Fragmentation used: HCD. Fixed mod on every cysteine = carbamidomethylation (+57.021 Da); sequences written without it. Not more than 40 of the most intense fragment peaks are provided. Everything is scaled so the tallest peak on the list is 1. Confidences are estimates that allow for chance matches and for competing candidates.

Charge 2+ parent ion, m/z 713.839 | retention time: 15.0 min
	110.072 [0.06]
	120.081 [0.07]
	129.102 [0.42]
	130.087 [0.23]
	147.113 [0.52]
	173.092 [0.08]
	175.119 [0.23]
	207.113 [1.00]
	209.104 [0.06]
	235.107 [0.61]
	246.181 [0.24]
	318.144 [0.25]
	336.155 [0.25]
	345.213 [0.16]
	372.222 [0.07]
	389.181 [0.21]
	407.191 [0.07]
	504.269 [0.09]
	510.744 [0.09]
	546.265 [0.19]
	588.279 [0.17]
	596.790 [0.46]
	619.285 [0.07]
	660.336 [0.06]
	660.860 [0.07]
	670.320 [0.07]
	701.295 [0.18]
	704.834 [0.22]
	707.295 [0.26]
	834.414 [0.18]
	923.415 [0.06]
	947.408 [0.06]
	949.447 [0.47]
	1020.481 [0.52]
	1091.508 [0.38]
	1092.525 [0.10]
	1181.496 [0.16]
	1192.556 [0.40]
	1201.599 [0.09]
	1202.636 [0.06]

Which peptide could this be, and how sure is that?
  SFTAADSKDEEVK (0.99)

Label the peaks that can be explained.
* 147.113 = y1
* 246.181 = y2
* 504.269 = y4
* 619.285 = y5
* 834.414 = y7
* 949.447 = y8
* 1020.481 = y9
* 510.744 = y9++
* 1091.508 = y10
* 546.265 = y10++
* 1192.556 = y11
* 596.790 = y11++
* 670.320 = y12++
* 235.107 = b2
* 336.155 = b3
* 407.191 = b4
* 923.415 = b9
* 1181.496 = b11
* 129.102 = y1-H2O
* 130.087 = y1-NH3
* 588.279 = y11-NH3++
* 318.144 = b3-H2O
* 389.181 = b4-H2O
* 207.113 = a2
* 704.834 = p-H2O++
* 173.092 = internal TA
* 120.081 = imm F

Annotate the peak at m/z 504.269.
The peak at m/z 504.269 is y4: the last 4 residues (EEVK), charge 1+.